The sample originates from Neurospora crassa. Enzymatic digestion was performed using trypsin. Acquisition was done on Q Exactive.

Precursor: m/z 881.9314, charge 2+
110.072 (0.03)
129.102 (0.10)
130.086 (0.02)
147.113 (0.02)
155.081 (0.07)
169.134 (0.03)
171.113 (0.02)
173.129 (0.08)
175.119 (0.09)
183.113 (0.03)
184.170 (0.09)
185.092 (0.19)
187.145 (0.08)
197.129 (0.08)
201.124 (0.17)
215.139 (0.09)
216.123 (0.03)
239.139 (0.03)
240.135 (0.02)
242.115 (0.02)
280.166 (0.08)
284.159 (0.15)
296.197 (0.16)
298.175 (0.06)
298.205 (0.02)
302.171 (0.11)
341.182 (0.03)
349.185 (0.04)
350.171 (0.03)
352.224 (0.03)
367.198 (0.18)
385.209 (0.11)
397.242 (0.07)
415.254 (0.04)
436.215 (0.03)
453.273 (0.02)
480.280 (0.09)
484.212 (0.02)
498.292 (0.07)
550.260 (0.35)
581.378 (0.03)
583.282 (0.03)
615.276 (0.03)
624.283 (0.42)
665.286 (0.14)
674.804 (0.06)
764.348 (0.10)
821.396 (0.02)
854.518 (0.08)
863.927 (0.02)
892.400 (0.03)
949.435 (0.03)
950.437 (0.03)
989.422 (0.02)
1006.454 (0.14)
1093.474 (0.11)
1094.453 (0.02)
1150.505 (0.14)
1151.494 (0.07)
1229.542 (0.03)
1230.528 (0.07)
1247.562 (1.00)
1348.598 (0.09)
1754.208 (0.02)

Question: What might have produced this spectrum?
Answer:
  LSLTTPGSGGQVDNSSSR: 99%

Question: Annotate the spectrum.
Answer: int(PG) at 155.081, a2 at 173.129, y1 at 175.119, b2-H2O at 183.113, int(LT-CO) at 187.145, int(LT-H2O) at 197.129, b2 at 201.124, int(LT) at 215.139, int(PGS) at 242.115, int(SLT-H2O) at 284.159, b3-H2O at 296.197, int(SLT) at 302.171, y3 at 349.185, b4-H2O at 397.242, b4 at 415.254, y4 at 436.215, int(PGSGGQ) at 484.212, b5-H2O at 498.292, y5 at 550.260, y13-H2O(2+) at 615.276, y13(2+) at 624.283, y6 at 665.286, y14(2+) at 674.804, y7 at 764.348, y8 at 892.400, y9 at 949.435, y9 iso1 at 950.437, y10-NH3 at 989.422, y10 at 1006.454, y11 at 1093.474, y12 at 1150.505, y13-H2O at 1229.542, y13-NH3 at 1230.528, y13 at 1247.562, y14 at 1348.598

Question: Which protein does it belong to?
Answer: Translation initiation factor eIF4E3 (NCU09546, Q7S2B5), residues 15 to 32.

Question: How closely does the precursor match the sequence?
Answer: By calculation the m/z is 881.9319, which means an error of -0.6 ppm.

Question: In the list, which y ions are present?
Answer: y1, y3, y4, y5, y6, y7, y8, y9, y10, y11, y12, y13 and y14.